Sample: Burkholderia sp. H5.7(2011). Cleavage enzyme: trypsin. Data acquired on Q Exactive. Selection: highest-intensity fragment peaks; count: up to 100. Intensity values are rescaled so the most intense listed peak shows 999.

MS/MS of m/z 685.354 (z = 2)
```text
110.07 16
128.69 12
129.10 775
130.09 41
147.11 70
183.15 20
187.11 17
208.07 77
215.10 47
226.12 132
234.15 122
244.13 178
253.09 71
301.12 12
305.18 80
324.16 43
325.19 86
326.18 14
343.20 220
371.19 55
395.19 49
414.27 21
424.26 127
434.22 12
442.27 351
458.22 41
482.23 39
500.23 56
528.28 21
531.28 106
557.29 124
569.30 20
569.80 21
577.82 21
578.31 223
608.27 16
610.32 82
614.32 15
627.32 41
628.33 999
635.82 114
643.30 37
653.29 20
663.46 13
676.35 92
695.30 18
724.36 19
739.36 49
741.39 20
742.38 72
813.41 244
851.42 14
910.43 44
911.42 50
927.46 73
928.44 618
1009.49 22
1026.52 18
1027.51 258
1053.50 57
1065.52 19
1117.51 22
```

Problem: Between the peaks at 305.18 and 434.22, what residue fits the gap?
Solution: It works out to 129.04, which fits glutamate (E) (residue mass 129.04).

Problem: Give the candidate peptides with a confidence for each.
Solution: VDKVN[Deamidated]GQPPEASK, confident

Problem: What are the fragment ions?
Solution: y1-H2O at 129.10 | y1-NH3 at 130.09 | y1 at 147.11 | a2 at 187.11 | b2 at 215.10 | internal QP at 226.12 | y2 at 234.15 | internal DK at 244.13 | internal N[Deamidated]GQ at 301.12 | y3 at 305.18 | internal PPE at 324.16 | b3-H2O at 325.19 | b3 at 343.20 | internal PPEA at 395.19 | a4 at 414.27 | b4-H2O at 424.26 | y4 at 434.22 | b4 at 442.27 | internal DKVN[Deamidated] at 458.22 | internal PPEAS at 482.23 | y5 at 531.28 | b5 at 557.29 | y11-H2O 2+ at 569.30 | y11-NH3 2+ at 569.80 | y11 2+ at 578.31 | y6-H2O at 610.32 | b6 at 614.32 | y6 at 628.33 | y12 2+ at 635.82 | p-H2O 2+ at 676.35 | b7-H2O at 724.36 | y7-NH3 at 739.36 | b7 at 742.38 | y8 at 813.41 | y9-H2O at 910.43 | y9-NH3 at 911.42 | y9 at 928.44 | y10-H2O at 1009.49 | y10 at 1027.51 | b10 at 1065.52

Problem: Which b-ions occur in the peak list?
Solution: b2, b3, b4, b5, b6, b7 and b10.

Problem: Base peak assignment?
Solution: The peak at m/z 628.33 is assigned to y6, which represents the last 6 residues (PPEASK), charge 1+.

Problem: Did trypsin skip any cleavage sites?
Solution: No cut occurred after K3, so the count is 1.